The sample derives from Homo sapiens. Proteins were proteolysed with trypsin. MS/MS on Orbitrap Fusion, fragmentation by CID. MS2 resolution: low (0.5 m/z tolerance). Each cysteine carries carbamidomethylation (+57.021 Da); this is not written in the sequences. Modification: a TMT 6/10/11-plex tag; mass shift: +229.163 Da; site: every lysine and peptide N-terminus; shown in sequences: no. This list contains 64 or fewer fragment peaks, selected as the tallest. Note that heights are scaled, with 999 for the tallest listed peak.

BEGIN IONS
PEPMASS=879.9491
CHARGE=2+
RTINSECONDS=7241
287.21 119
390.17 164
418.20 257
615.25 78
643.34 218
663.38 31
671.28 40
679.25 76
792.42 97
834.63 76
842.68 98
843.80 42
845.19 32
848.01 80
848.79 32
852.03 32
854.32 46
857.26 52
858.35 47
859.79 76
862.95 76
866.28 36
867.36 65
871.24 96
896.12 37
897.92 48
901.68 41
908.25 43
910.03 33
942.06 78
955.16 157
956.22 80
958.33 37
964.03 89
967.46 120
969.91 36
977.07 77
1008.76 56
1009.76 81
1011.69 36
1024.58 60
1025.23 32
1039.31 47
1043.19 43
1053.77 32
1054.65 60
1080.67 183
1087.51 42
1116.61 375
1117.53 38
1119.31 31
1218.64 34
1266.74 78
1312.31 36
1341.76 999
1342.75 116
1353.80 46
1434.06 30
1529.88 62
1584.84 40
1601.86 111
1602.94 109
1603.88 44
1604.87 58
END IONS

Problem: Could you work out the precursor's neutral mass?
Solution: 1757.884 Da; that is (m/z − 1.00728) times 2.

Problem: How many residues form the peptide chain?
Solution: It has 13 residues.

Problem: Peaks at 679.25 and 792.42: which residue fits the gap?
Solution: The interval measures 113.17 and matches leucine or isoleucine (L/I), residue mass 113.08.

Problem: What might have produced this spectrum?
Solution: GMPQPNIIWSACR, probability 0.99

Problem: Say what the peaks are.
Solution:
y(5): 679.25
y(6): 792.42
y(9): 1116.61
y(11): 1341.76
y(11)²⁺: 671.28
b(1): 287.21
b(2): 418.20
b(4): 643.34
b(7): 967.46
b(8): 1080.67
b(9): 1266.74
b(10): 1353.80
b(12): 1584.84
a(2): 390.17
precursor-H2O²⁺: 871.24
y(9) 13C: 1117.53
y(11) 13C: 1342.75

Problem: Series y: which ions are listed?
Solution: y5, y6, y9 and y11.

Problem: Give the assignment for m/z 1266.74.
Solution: m/z 1266.74: b(9), the first 9 residues (GMPQPNIIW), charge 1+.